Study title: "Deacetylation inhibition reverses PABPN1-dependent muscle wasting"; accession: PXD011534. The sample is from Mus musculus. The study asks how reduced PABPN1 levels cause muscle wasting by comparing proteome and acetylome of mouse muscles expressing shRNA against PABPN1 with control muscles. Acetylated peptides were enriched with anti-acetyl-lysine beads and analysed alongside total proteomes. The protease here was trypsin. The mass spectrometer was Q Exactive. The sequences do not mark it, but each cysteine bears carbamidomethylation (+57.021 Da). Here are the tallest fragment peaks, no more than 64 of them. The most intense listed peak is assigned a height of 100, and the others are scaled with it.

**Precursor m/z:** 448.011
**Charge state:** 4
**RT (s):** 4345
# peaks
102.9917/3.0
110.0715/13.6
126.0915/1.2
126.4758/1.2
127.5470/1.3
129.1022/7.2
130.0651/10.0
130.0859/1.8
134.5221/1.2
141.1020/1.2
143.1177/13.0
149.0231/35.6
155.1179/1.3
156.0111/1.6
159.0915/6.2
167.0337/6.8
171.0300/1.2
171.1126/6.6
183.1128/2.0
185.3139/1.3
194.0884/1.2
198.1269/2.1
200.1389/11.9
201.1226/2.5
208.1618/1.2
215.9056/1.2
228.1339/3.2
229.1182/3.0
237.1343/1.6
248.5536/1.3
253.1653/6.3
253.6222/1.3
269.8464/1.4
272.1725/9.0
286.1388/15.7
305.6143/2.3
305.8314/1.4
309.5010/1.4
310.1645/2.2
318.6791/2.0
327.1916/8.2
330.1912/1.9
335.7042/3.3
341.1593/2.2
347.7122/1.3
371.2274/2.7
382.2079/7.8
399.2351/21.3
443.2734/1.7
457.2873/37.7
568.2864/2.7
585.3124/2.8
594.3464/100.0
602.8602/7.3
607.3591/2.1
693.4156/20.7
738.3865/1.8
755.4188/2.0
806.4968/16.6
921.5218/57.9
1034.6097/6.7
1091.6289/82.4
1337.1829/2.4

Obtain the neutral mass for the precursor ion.
That works out to 1788.015 Da: (m/z − 1.00728) × 4.

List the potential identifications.
1. NLK(carb)WIGLDLVHGKPR 90%

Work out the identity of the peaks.
y2 (272.1725) | y4 (457.2873) | y5 (594.3464) | y6 (693.4156) | y7 (806.4968) | y8 (921.5218) | y9 (1034.6097) | y10 (1091.6289) | y11 2+ (602.8602) | b2 (228.1339) | b3 (399.2351) | b4 (585.3124) | b6 (755.4188) | b3-NH3 (382.2079) | b4-NH3 (568.2864) | b6-NH3 (738.3865) | a2 (200.1389) | IG-CO internal (143.1177) | IG internal (171.1126) | LD-CO internal (201.1226) | LD internal (229.1182) | VH internal (237.1343) | GLD internal (286.1388) | imm. H (110.0715) | imm. W (159.0915)

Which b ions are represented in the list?
b2, b3, b4 and b6.

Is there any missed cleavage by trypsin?
Count: 0.

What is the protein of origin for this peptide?
T-complex protein 1 subunit alpha (Tcp1, P11983), residues 482 to 496.